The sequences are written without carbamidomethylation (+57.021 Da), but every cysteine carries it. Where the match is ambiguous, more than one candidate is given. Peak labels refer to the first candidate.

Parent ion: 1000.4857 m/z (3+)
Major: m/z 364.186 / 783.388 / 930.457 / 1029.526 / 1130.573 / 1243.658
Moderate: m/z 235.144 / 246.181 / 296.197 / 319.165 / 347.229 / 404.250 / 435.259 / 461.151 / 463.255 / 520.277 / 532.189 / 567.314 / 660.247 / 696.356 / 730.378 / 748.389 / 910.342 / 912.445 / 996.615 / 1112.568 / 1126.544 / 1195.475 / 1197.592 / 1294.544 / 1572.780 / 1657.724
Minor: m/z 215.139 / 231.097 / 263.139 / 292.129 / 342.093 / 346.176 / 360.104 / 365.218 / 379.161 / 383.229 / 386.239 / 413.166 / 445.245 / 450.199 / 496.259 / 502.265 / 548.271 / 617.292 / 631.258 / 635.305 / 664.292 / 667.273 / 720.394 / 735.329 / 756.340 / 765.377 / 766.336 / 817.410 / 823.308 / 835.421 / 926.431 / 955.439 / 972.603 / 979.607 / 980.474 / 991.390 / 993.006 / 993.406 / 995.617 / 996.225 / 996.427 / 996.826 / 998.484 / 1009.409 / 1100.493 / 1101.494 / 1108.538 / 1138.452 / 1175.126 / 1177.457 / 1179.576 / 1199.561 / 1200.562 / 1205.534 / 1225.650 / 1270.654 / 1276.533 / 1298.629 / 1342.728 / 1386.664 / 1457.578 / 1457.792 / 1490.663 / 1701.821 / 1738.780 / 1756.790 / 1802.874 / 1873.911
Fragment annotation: 215.139: int. LT, 231.097: int. TE, 235.144: int. YV-CO, 246.181: y2, 263.139: int. YV, 292.129: int. YQ, 342.093: int. EDD-H2O, 346.176: b3-H2O, 347.229: y3, 360.104: int. EDD, 364.186: b3, 379.161: int. SYQ, 386.239: y4-H2O, 404.250: y4, 435.259: a4, 445.245: b4-H2O, 450.199: int. SYQA, 461.151: int. TEDD, 463.255: b4, 502.265: b5-H2O, 520.277: b5, 567.314: y5, 617.292: b6-H2O, 635.305: b6, 696.356: y6, 720.394: a7, 730.378: b7-H2O, 748.389: b7, 765.377: y7-H2O, 783.388: y7, 817.410: b8-H2O, 835.421: b8, 912.445: y8-H2O, 930.457: y8, 980.474: b9-H2O, 998.484: b9, 1029.526: y9, 1108.538: b10-H2O, 1112.568: y10-H2O, 1126.544: b10, 1130.573: y10, 1179.576: b11-H2O, 1225.650: y11-H2O, 1243.658: y11, 1298.629: b12, 1342.728: y12, 1572.780: y14, 1657.724: b15, 1701.821: y15, 1738.780: b16-H2O, 1756.790: b16, 1802.874: y16, 1873.911: y17
Sequence: SIYVGN(deam)LSYQATEDDVLTVFSEYGTVK, very strong, 99%
Elemental formula: C135H203N29O48; Intensity explained: 76%; Cleavages seen: 22 of 26; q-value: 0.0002; Protein match: RNA-binding protein (ssr1480, P73557); Residues: 2-28; Observed mass: 2998.435 Da; Stretches of unproven order: S1-Y3, V26-K27

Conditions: Sample species: Synechocystis sp. PCC 6803 substr. GT-I. Recorded for this sample: strain: PCC 6803 substrain GT-I; material: cells; medium: BG-11; setting: turbidostat photobioreactor, artificial day-night light regime, 7% CO2. Enzymatic digestion was performed using trypsin. Spectra from Q Exactive HF, fragmentation method HCD.